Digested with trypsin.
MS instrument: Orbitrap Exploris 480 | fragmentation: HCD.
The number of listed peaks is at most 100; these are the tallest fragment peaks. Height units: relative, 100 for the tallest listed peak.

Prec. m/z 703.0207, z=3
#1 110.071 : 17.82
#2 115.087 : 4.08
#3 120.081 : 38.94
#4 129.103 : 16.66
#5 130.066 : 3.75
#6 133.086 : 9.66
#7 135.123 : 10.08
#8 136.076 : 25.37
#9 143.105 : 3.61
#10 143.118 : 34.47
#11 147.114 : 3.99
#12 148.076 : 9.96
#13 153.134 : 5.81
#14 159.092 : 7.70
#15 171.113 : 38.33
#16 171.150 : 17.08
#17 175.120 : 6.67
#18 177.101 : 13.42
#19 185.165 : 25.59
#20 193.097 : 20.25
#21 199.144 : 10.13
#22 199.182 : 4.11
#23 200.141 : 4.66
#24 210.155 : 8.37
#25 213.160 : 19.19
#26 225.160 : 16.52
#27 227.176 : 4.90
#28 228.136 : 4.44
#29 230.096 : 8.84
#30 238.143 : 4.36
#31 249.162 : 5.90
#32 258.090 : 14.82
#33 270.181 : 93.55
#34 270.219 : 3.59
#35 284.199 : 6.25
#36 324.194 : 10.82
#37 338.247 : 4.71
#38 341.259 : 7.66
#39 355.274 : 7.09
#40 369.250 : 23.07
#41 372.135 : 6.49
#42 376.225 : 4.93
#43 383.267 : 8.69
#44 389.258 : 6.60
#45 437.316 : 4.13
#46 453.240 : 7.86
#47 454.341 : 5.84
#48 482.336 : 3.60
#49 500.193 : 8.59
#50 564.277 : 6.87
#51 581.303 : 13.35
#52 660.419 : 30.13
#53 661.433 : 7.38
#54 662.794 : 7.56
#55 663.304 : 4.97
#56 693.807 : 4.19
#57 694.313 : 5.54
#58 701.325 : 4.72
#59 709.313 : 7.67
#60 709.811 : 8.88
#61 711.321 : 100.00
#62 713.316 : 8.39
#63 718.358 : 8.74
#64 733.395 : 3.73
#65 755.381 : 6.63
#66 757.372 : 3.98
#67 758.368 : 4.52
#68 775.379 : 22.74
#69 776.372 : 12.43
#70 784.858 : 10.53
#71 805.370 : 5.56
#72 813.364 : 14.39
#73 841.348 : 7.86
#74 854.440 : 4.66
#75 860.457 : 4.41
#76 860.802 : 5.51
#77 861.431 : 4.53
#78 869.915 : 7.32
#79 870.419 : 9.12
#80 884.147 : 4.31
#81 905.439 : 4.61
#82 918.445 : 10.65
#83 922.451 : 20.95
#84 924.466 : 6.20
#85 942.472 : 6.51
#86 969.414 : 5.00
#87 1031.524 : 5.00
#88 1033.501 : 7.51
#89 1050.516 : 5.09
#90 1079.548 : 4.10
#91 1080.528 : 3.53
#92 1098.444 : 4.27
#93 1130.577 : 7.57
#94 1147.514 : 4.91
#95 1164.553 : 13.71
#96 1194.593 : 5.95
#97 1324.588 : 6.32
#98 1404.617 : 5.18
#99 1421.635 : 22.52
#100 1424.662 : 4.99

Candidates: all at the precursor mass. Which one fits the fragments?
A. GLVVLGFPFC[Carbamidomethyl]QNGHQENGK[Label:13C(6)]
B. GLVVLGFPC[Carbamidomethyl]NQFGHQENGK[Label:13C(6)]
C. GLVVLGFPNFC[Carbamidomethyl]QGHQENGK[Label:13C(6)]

B - GLVVLGFPC[Carbamidomethyl]NQFGHQENGK[Label:13C(6)].

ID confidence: near certain, 99%
Fragment ions: [(110.07, "imm. H"), (120.08, "imm. F"), (135.12, "y1-H2O"), (143.12, "a2"), (153.13, "y1"), (171.11, "b2"), (171.15, "int. VV-CO"), (185.17, "int. LV-CO"), (199.14, "int. VV"), (210.16, "y2"), (213.16, "int. LV"), (230.10, "int. PC[Carbamidomethyl]-CO"), (258.09, "int. PC[Carbamidomethyl]"), (270.18, "b3"), (324.19, "y3"), (369.25, "b4"), (372.14, "int. PC[Carbamidomethyl]N"), (453.24, "y4"), (454.34, "a5"), (482.34, "b5"), (500.19, "int. PC[Carbamidomethyl]NQ"), (564.28, "y5-NH3"), (581.30, "y5"), (662.79, "y11²⁺"), (701.33, "y6-NH3"), (711.32, "y12²⁺"), (718.36, "y6"), (757.37, "y7-H2O"), (775.38, "y7"), (784.86, "y13²⁺"), (813.36, "y14²⁺"), (869.92, "y15²⁺"), (870.42, "y15²⁺ M+1"), (922.45, "y8"), (1050.52, "y9"), (1147.51, "y10-NH3"), (1164.55, "y10"), (1324.59, "y11"), (1404.62, "y12-NH3"), (1421.64, "y12")]